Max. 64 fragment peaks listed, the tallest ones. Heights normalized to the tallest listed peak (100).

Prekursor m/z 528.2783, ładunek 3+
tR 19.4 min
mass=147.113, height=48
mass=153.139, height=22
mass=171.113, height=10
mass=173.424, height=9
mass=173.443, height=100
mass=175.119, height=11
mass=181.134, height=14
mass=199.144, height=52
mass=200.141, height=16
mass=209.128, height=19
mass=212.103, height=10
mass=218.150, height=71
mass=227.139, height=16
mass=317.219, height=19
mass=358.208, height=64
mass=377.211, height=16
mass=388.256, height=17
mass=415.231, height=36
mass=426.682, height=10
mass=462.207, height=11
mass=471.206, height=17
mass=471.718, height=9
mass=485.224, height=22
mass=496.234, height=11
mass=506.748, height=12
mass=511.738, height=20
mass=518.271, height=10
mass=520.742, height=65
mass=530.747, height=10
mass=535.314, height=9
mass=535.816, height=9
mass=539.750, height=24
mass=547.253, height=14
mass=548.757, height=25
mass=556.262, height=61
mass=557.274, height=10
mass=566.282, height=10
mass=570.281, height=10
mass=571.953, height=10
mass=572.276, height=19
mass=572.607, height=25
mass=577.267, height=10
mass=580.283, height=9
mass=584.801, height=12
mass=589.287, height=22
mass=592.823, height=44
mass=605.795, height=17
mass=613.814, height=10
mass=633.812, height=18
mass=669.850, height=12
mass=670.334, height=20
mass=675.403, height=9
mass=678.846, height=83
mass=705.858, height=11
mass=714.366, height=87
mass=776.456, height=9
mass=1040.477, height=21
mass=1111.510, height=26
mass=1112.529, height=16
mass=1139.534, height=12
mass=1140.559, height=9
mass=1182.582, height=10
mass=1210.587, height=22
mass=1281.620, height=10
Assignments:
| m/z | ion |
|---|---|
| 147.113 | y1 |
| 171.113 | internal VA |
| 199.144 | a2 |
| 200.141 | y2-H2O |
| 209.128 | b2-H2O |
| 218.150 | y2 |
| 227.139 | b2 |
| 317.219 | y3 |
| 388.256 | y4 |
| 496.234 | b9-H2O++ |
| 535.314 | y10++ |
| 535.816 | y10++ 13C |
| 539.750 | b10-H2O++ |
| 548.757 | b10++ |
| 589.287 | b11-H2O++ |
| 592.823 | y11++ |
| 633.812 | b12++ |
| 669.850 | y13-H2O++ |
| 670.334 | y13-NH3++ |
| 675.403 | y7 |
| 678.846 | y13++ |
| 705.858 | y14-NH3++ |
| 714.366 | y14++ |
| 776.456 | y8 |
Call: (ac)-LAGDDRHTTSVAVAK
Probability correct: 80%
Could also be: none

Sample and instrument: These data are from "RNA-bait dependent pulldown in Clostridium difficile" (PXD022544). The biological material was derived from Clostridioides difficile 630. Sample details: strain: 630; material: cell lysate; extract: RNA-bait pull-down eluate (streptavidin beads). The digest was prepared with trypsin. The mass spectrometer used was Orbitrap Fusion, with HCD as the fragmentation method.